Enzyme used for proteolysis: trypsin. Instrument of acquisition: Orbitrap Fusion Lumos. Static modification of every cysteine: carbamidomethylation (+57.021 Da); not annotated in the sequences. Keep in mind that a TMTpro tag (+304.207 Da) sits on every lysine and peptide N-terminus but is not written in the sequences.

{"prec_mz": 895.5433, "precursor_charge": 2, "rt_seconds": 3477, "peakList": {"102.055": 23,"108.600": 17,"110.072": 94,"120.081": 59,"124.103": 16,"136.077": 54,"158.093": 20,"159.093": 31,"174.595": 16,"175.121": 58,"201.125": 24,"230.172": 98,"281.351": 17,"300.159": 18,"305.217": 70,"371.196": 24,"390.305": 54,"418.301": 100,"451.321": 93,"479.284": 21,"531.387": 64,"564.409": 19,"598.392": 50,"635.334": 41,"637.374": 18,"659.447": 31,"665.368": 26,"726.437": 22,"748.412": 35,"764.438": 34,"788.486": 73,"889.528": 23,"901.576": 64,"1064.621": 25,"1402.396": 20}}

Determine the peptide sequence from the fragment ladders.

The 2+ precursor at m/z 895.5433 corresponds to a neutral mass of 1789.072 Da.

y ladder from the C-terminus, baseline water + proton = 19.018:
y1 451.321: +432.303 = K(+304.21)
y2 598.392: +147.071 = F
y3 726.437: +128.045 = Q
From the final y ion to the whole peptide (MH+): 1063.64 = residues left unassigned

b series | from N-terminus | start H+ (1.007):
b1 418.301: +417.294 = L/I with the terminal +304.21
b2 531.387: +113.086 = L/I
b3 659.447: +128.060 = Q
b4 788.486: +129.039 = E
b5 901.576: +113.090 = L/I
b6 1064.621: +163.045 = Y
What remains between the final b ion and the whole peptide (MH+, less water)? 707.45 = residues left unassigned

Peptide match ILQELYQFK; calc. mass 1789.064 Da. Caveat: nothing in these steps tells L from I.

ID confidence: very high, 99%
Ion assignments: imm(E) at 102.055; imm(F) at 120.081; imm(Y) at 136.077; whole tag at 305.217; LQE internal at 371.196; a1+ at 390.305; b1+ at 418.301; y1+ at 451.321; b2+ at 531.387; y2+ at 598.392; b3+ at 659.447; y3+ at 726.437; b4+ at 788.486; y4+ at 889.528; b5+ at 901.576; b6+ at 1064.621